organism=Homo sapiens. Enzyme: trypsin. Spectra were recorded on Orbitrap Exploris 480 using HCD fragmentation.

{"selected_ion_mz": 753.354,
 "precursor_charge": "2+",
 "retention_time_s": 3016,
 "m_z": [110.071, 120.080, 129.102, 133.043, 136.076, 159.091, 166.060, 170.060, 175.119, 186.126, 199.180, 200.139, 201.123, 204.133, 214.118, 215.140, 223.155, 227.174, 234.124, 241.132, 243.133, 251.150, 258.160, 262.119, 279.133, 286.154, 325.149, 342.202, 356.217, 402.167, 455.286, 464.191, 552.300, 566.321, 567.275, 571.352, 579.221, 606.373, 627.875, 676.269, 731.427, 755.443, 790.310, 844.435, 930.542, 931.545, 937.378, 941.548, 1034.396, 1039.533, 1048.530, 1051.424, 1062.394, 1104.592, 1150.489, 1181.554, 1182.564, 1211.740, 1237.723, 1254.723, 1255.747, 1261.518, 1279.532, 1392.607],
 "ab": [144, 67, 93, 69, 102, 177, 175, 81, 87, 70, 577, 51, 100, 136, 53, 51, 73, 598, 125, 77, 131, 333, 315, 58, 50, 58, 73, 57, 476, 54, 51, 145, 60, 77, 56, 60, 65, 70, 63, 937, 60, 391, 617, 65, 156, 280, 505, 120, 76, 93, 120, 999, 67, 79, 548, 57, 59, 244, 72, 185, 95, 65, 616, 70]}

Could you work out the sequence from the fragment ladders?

Precursor: m/z 753.354; charge: 2+; neutral mass: 1504.693 Da.

y series, C-terminal residue first, counted from water plus a proton (19.018):
y1 175.119: +156.101 = R
y3 464.191: +289.072 = tentatively C(+57.02) + E, order unknown
y4 579.221: +115.030 = D
y5 676.269: +97.048 = P
y6 790.310: +114.041 = N
y7 937.378: +147.068 = F
y8 1051.424: +114.046 = N
y9 1150.489: +99.065 = V
y10 1279.532: +129.043 = E
y11 1392.607: +113.075 = L/I
Beyond the last y ion, up to the whole peptide (MH+): 113.09 = L/I

b series | from N-terminus | start H+ (1.007):
b2 227.174: +226.167 = maybe L/I + L/I
b3 356.217: +129.043 = E
b4 455.286: +99.069 = V

Putting the steps together: LLEVNFNPD{289.072}R. This is not a full sequence. I and L are not distinguished.

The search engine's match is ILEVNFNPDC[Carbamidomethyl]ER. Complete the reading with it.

C[Carbamidomethyl]E weighs 289.073, for the gap of 289.072.
Calculated mass 1504.698 Da; observed 1504.693 Da.

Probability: 99%
Matched peaks: {"imm. F": 120.080, "imm. C(cam)": 133.043, "y1": 175.119, "a2": 199.180, "int VN": 214.118, "int LE-CO": 215.140, "b2": 227.174, "int NF-CO": 234.124, "int LE": 243.133, "int NF": 262.119, "y2-H2O": 286.154, "int LEV": 342.202, "b3": 356.217, "b4": 455.286, "y3": 464.191, "b5-NH3": 552.300, "y4": 579.221, "y5": 676.269, "y6": 790.310, "y7": 937.378, "y8-NH3": 1034.396, "y8": 1051.424, "y9": 1150.489, "y10-H2O": 1261.518, "y10": 1279.532, "y11": 1392.607}